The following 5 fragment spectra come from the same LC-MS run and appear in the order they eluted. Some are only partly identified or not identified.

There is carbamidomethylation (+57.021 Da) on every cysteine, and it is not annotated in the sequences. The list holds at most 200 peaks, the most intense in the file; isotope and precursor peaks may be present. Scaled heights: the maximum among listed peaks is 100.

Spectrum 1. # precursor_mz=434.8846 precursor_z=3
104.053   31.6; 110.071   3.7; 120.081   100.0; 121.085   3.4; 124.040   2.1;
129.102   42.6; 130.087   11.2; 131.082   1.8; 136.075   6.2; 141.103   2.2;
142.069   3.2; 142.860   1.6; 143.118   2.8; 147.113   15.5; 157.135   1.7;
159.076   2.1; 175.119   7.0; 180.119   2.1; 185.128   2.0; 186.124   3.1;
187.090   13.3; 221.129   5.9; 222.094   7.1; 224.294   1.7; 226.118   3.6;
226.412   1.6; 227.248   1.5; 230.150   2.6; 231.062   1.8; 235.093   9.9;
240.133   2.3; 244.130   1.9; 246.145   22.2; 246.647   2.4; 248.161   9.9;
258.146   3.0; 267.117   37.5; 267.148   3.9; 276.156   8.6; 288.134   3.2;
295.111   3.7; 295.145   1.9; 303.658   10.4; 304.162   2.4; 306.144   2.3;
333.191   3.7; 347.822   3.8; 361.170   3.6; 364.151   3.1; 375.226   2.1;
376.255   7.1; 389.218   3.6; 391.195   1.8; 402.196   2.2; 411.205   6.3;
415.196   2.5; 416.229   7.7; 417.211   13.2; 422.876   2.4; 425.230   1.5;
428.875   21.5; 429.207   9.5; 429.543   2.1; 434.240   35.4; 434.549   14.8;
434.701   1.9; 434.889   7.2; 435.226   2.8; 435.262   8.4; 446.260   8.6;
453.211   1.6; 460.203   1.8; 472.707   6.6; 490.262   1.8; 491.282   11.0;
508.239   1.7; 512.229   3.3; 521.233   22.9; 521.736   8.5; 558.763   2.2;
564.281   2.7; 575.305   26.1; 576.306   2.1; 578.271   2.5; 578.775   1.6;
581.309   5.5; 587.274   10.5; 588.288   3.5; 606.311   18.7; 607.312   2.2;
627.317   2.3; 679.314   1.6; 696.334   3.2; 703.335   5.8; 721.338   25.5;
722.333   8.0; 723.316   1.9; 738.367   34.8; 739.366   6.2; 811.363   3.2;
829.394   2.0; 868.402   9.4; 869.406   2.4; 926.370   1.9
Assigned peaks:
y1+: 147.11
y2+: 248.16
y3+: 376.26
y4+: 491.28
y4++: 246.15
y5+: 606.31
y5++: 303.66
y6+: 721.34
y6++: 361.17
y7+: 868.40
y8++: 508.24
y9++: 558.76
y10++: 587.27
b2+: 186.12
b5+: 581.31
b6+: 696.33
b7+: 811.36
b10++: 578.27
y1-H2O+: 129.10
y1-NH3+: 130.09
y2-H2O+: 230.15
y3-NH3++: 180.12
y5-NH3++: 295.15
b4-H2O+: 416.23
b4-NH3+: 417.21
b5-NH3+: 564.28
b6-NH3+: 679.31
precursor-NH3+++: 428.88
precursor+++: 434.55
int GT-CO: 131.08
int GT: 159.08
int DD: 231.06
int DK: 244.13
int GTF-H2O: 288.13
int GTF: 306.14
int GTFF: 453.21
int DDKT: 460.20
Imm-F: 120.08
Imm-F iso1: 121.09
y4++ iso1: 246.65
y5++ iso1: 304.16
precursor-NH3+++ iso1: 429.21
precursor-NH3+++ iso2: 429.54
b10++ iso1: 578.78
y5+ iso1: 607.31
y7+ iso1: 869.41
Top candidate: KGTFFDDDKTK isolated at M+1
Match probability: 0.99
Runners-up: none
Bonds covered: 10 of 10

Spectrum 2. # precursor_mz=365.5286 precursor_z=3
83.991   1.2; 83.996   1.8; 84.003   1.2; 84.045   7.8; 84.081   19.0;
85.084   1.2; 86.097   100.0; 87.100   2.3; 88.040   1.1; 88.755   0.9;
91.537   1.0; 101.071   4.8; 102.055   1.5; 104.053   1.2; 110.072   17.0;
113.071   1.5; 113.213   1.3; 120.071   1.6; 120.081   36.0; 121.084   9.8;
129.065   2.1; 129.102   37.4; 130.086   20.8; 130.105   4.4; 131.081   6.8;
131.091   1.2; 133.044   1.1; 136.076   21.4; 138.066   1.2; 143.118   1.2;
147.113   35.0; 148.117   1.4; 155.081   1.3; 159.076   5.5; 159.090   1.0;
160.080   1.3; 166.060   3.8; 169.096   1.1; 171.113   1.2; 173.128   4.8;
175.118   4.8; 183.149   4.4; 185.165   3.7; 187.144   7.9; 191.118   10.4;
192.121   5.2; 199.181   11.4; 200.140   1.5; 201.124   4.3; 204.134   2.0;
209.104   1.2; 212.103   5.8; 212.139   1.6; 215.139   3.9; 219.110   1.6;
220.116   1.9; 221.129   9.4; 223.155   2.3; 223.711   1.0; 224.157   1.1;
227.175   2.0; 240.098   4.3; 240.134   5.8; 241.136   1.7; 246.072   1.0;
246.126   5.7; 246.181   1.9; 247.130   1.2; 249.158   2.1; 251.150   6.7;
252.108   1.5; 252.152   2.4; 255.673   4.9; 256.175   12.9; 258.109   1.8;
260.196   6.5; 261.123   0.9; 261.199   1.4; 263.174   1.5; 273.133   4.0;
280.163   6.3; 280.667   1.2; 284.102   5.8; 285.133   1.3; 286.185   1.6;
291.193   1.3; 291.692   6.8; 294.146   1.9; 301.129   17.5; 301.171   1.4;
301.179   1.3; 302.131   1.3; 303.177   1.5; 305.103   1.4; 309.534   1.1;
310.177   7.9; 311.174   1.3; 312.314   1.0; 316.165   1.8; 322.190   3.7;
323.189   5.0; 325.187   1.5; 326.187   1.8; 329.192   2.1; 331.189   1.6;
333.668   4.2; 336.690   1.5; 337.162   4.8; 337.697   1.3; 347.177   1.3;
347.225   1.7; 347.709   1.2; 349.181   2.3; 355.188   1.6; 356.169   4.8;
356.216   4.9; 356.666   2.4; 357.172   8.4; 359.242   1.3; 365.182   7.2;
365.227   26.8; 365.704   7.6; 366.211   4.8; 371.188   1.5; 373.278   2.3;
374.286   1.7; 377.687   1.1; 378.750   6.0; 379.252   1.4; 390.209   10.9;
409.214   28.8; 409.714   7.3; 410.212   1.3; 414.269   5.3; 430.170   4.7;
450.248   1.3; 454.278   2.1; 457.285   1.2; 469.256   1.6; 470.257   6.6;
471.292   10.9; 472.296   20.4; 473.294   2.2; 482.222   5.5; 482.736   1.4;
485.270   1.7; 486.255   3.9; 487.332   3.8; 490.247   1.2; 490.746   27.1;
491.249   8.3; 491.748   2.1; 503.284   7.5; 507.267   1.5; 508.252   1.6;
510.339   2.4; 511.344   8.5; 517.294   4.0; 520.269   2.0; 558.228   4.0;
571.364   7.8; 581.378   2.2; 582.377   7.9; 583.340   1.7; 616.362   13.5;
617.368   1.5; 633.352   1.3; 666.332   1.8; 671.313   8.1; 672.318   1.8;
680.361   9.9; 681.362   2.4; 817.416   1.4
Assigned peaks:
y1+: 147.11
y2+: 310.18
y5+: 680.36
y6+: 817.42
y6++: 409.21
y7++: 490.75
b5+: 671.31
y1-H2O+: 129.10
y1-NH3+: 130.09
a2+: 249.16
int YHE: 430.17
int HEQL: 508.25
int YHEQ: 558.23
Imm-E-H2O: 84.05
Imm-K-NH3: 84.08
Imm-L/I: 86.10
Imm-Q: 101.07
Imm-E: 102.06
Imm-H: 110.07
Imm-Y: 136.08
Imm-K-NH3 iso1: 85.08
Imm-L/I iso1: 87.10
y1-H2O+ iso1: 130.11
y1-NH3+ iso1: 131.09
y1+ iso1: 148.12
y6++ iso1: 409.71
y6++ iso2: 410.21
y7++ iso1: 491.25
y7++ iso2: 491.75
b5+ iso1: 672.32
y5+ iso1: 681.36
Top candidate: IYHEQLYK isolated at M+1
Match probability: 0.99
Runners-up: none
Bonds covered: 6 of 7

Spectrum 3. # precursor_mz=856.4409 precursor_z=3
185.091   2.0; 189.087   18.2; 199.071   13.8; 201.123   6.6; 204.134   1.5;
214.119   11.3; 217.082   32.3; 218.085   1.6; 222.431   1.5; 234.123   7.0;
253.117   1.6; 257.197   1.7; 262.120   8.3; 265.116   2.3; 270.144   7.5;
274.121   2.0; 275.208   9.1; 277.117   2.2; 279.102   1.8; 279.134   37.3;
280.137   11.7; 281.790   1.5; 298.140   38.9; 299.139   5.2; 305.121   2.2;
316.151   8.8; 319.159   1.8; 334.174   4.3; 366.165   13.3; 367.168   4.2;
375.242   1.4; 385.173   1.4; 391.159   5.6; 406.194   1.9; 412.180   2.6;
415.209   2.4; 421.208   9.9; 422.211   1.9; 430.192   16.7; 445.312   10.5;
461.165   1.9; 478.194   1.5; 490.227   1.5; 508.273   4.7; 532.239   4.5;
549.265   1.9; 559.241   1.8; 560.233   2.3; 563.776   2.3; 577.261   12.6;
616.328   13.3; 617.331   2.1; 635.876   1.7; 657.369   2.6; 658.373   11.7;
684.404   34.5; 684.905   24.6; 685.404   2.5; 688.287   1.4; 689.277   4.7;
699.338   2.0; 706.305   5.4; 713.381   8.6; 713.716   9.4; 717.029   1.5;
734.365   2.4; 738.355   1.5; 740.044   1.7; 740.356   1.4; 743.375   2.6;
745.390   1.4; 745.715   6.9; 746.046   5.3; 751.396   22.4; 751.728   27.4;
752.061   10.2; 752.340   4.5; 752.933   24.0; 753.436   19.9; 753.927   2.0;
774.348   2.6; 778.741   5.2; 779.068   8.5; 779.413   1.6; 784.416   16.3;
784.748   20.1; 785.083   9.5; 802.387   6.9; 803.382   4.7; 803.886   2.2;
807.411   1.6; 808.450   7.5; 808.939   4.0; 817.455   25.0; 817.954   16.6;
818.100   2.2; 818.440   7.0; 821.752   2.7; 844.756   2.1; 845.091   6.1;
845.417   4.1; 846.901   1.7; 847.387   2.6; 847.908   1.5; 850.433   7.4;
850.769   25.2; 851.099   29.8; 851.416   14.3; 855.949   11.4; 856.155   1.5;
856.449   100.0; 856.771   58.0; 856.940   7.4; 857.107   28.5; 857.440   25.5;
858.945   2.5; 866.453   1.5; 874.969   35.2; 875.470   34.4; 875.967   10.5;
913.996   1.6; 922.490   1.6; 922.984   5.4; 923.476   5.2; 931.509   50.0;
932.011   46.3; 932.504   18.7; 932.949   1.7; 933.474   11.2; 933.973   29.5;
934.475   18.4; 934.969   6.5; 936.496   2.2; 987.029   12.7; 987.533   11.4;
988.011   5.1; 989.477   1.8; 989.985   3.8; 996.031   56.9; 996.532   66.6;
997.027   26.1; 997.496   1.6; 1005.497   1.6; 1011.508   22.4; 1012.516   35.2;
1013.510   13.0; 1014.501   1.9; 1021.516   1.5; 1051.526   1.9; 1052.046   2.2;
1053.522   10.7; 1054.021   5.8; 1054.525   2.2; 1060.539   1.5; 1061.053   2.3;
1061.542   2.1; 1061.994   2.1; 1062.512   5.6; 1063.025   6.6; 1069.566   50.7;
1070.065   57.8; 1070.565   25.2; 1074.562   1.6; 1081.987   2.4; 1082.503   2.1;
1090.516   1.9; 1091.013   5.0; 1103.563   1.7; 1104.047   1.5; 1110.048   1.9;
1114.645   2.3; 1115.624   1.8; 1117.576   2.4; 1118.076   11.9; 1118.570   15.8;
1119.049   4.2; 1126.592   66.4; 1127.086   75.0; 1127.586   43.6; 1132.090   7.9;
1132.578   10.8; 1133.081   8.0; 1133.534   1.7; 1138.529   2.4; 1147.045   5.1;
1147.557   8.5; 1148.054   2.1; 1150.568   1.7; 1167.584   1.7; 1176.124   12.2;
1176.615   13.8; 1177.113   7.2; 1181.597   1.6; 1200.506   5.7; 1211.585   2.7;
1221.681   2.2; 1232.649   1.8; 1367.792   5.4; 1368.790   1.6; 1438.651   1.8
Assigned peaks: none
Top candidate: no reliable match

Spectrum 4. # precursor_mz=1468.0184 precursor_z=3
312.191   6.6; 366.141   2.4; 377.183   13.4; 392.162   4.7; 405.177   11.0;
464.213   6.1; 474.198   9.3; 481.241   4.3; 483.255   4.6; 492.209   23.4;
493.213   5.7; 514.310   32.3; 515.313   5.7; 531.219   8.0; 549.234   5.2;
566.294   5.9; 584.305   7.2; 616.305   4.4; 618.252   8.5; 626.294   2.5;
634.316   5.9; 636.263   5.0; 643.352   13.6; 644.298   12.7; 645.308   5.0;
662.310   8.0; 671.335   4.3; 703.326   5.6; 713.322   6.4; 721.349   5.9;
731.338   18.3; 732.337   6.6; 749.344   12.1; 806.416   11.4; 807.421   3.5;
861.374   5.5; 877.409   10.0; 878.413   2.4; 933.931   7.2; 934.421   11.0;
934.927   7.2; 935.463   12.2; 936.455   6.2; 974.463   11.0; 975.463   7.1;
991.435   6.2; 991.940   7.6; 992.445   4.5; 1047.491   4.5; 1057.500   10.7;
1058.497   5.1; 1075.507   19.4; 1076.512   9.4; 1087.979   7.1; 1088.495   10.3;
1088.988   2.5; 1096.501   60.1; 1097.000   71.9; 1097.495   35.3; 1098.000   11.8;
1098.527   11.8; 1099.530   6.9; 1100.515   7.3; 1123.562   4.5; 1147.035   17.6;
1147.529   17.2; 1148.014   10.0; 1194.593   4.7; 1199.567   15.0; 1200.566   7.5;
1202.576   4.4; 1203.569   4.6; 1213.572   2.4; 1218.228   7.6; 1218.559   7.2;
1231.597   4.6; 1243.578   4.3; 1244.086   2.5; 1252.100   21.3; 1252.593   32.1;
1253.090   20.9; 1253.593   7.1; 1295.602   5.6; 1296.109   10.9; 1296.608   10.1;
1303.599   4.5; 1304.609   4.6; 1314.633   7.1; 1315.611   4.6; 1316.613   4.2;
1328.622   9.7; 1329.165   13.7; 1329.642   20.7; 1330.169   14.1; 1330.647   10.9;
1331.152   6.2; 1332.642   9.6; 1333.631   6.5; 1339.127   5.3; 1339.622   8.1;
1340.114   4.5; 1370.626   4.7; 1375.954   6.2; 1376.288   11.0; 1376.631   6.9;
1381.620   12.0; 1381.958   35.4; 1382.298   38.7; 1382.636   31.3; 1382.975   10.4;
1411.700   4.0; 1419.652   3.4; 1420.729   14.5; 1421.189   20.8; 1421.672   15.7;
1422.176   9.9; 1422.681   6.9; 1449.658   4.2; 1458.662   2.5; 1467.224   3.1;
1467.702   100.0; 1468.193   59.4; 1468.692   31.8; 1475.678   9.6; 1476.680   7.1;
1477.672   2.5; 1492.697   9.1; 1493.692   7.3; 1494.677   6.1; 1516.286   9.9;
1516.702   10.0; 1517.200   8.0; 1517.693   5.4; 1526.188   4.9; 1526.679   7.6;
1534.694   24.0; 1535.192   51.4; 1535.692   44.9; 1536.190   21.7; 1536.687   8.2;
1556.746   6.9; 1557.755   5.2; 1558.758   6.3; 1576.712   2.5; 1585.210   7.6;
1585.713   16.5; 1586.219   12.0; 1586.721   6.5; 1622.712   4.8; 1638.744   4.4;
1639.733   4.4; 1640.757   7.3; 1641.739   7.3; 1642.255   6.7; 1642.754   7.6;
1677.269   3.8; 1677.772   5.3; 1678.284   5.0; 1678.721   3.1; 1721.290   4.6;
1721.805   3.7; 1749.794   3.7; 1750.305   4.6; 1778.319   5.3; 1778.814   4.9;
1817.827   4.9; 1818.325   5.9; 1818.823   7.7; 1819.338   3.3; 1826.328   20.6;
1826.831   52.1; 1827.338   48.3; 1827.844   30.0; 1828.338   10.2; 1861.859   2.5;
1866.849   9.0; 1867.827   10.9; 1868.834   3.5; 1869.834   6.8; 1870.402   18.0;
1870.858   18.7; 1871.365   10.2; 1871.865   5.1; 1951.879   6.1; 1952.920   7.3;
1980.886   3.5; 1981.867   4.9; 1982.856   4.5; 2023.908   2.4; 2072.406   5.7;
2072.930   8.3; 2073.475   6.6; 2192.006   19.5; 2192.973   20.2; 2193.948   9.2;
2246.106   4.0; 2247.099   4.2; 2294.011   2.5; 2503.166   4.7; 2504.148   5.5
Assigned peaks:
y4+: 514.31
y5+: 643.35
y6+: 806.42
y7+: 935.46
y8+: 1098.53
y9+: 1199.57
y10+: 1328.62
y11+: 1475.68
y12+: 1638.74
y14+: 1866.85
y14++: 933.93
y15+: 1981.87
y15++: 991.44
y17+: 2192.01
y17++: 1096.50
y18++: 1147.04
y19++: 1203.57
y20+: 2503.17
y20++: 1252.10
y21++: 1295.60
y22++: 1339.13
y25++: 1534.69
y26++: 1585.21
y27++: 1641.74
y28++: 1677.27
y32++: 1826.33
y33++: 1869.83
b7+: 662.31
b8+: 749.34
b12+: 1047.49
b14+: 1231.60
b15+: 1332.64
y11-NH3+: 1458.66
y17-NH3++: 1087.98
y20-NH3++: 1243.58
y25-NH3++: 1526.19
y26-NH3++: 1576.71
y32-NH3++: 1817.83
b6-H2O+: 481.24
b7-H2O+: 644.30
b8-H2O+: 731.34
b13-H2O+: 1100.52
b14-H2O+: 1213.57
b15-H2O+: 1314.63
b16-H2O+: 1411.70
a7+: 634.32
a8+: 721.35
int LTP: 312.19
int PMY: 392.16
int PSGY: 405.18
int PGGSAL: 483.26
int PSGYS: 492.21
int TPMY: 493.21
y4+ iso1: 515.31
b8-H2O+ iso1: 732.34
y6+ iso1: 807.42
y15++ iso1: 991.94
y15++ iso2: 992.45
y17++ iso1: 1097.00
y17++ iso2: 1097.50
y17++ iso3: 1098.00
y8+ iso1: 1099.53
y18++ iso1: 1147.53
y9+ iso1: 1200.57
y20-NH3++ iso1: 1244.09
y20++ iso1: 1252.59
y20++ iso2: 1253.09
y20++ iso3: 1253.59
y21++ iso1: 1296.11
y21++ iso2: 1296.61
y22++ iso1: 1339.62
y22++ iso2: 1340.11
y11+ iso1: 1476.68
y11+ iso2: 1477.67
y25-NH3++ iso1: 1526.68
y25++ iso1: 1535.19
y25++ iso2: 1535.69
y25++ iso3: 1536.19
y26++ iso1: 1585.71
y26++ iso2: 1586.22
y26++ iso3: 1586.72
y28++ iso1: 1677.77
y28++ iso2: 1678.28
y32-NH3++ iso1: 1818.33
y32-NH3++ iso2: 1818.82
y32-NH3++ iso3: 1819.34
y32++ iso1: 1826.83
y32++ iso2: 1827.34
y32++ iso3: 1827.84
y15+ iso1: 1982.86
y20+ iso1: 2504.15
Top candidate: GSIPSGYSPGGSALTPMYSSPLTPIDNNYFETYEYEPNRK isolated at M+2
Match probability: 0.99
Runners-up: none
Bonds covered: 23 of 39

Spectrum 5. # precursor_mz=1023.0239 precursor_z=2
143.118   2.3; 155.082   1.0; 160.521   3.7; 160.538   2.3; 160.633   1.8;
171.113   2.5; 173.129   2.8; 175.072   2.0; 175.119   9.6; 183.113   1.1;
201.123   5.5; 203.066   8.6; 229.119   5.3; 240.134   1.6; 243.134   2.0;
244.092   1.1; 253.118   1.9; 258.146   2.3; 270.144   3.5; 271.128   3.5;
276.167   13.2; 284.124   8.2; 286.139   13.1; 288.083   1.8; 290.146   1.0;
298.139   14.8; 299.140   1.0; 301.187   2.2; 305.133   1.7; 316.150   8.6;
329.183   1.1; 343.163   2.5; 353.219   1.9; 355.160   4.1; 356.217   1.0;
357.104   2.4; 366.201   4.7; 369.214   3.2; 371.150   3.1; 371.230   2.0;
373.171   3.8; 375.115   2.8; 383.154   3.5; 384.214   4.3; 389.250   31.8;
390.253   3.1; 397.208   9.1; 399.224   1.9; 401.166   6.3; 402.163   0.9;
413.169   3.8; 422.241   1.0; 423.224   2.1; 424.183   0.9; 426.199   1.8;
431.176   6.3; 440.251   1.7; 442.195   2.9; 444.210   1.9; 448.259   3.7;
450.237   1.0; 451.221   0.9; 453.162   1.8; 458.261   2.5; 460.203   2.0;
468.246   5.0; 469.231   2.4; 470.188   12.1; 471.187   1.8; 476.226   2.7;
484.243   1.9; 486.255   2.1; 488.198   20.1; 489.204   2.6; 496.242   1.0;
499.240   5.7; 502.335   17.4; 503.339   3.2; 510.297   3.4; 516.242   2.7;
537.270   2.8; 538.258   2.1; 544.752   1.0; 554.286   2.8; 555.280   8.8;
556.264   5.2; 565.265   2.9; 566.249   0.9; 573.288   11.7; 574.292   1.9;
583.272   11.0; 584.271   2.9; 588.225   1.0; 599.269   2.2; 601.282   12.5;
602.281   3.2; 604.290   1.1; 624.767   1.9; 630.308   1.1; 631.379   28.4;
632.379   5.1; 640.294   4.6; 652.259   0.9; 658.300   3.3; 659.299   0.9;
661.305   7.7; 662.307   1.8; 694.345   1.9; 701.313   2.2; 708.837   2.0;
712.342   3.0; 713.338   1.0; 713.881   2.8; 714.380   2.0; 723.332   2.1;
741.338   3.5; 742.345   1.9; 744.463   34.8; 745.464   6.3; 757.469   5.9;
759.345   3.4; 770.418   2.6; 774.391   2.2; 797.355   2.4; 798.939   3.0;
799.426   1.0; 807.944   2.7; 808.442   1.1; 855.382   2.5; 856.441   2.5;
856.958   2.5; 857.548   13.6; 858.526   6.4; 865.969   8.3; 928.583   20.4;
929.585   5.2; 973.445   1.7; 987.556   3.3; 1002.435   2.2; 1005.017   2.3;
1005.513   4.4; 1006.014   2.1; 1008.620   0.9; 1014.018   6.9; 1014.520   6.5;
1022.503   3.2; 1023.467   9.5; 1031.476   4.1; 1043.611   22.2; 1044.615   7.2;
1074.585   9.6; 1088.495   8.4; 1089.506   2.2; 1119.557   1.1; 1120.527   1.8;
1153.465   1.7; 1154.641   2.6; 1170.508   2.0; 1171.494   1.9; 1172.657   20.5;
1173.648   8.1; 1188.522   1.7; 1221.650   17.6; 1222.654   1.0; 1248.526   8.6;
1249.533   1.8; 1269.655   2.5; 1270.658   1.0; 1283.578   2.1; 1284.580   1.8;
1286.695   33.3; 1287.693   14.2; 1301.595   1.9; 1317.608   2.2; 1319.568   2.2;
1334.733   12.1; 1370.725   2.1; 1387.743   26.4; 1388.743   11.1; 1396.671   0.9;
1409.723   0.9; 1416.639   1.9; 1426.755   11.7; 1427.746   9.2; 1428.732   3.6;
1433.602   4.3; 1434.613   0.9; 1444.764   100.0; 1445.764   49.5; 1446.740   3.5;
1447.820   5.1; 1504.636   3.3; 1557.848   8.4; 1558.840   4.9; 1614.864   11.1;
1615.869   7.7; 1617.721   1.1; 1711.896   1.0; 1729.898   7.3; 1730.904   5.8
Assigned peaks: none
Top candidate: no reliable match

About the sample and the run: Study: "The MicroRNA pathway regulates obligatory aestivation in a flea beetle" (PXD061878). Sample species: Psylliodes chrysocephalus. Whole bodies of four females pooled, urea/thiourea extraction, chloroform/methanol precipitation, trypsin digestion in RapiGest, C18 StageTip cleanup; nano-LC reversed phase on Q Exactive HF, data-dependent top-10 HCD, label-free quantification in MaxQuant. Experimental condition: material: whole body, adult females (pool of 4). The peptides come from proteins digested with trypsin. Fragmentation mode: HCD.